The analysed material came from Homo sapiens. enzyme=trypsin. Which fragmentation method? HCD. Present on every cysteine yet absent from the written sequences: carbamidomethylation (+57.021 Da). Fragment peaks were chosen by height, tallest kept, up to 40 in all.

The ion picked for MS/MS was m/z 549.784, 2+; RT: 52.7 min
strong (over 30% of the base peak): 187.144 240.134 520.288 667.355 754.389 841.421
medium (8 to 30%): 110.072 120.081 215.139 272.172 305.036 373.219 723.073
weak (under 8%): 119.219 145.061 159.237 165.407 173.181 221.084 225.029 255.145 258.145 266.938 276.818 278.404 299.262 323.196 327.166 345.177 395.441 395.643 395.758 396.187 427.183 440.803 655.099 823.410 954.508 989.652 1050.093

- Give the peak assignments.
  m/z 272.172: y2 +PR
m/z 373.219: y3 +T
m/z 520.288: y4 +F
m/z 667.355: y5 +F
m/z 754.389: y6 +S
m/z 841.421: y7 +S
m/z 954.508: y8 +L
m/z 145.061: b1 +(carb)-T
m/z 258.145: b2 +L
m/z 345.177: b3 +S
m/z 255.145: y2-NH3
m/z 823.410: y7-H2O
m/z 240.134: b2-H2O
m/z 327.166: b3-H2O
m/z 120.081: Imm-F

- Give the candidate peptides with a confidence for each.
  (carb)-TLSSFFTPR 99%

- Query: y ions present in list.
  y2, y3, y4, y5, y6, y7 and y8.

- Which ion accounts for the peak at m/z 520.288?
  m/z 520.288 is identified as y4, representing the last 4 residues (FTPR), charge 1+.